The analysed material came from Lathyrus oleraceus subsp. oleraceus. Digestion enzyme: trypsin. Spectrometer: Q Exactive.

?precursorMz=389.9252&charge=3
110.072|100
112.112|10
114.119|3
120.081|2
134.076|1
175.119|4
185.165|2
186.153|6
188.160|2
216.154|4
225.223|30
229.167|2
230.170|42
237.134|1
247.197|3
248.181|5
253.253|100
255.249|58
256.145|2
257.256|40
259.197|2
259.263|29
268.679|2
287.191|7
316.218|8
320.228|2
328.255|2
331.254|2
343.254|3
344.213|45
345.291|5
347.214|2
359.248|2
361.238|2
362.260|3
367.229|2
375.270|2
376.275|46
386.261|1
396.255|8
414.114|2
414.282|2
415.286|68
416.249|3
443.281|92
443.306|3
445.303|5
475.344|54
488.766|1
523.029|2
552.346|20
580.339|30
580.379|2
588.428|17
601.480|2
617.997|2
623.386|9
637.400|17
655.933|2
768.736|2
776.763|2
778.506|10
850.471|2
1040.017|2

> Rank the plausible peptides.
(tmt)-GGVHIVK(tmt)
Confidence in the match: 99%

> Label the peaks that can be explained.
376.275 [y1], 475.344 [y2], 588.428 [y3], 287.191 [b1], 344.213 [b2], 443.281 [b3], 580.339 [b4], 347.214 [b5 2+], 359.248 [y1-NH3], 259.197 [a1], 316.218 [a2], 415.286 [a3], 552.346 [a4], 237.134 [int(VH)], 110.072 [imm. H], 230.170 [tag ion]

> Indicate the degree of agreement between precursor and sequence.
Calculated m/z 389.9253 implies an error of -0.3 ppm.

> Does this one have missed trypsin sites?
No.

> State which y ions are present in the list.
y1, y2 and y3.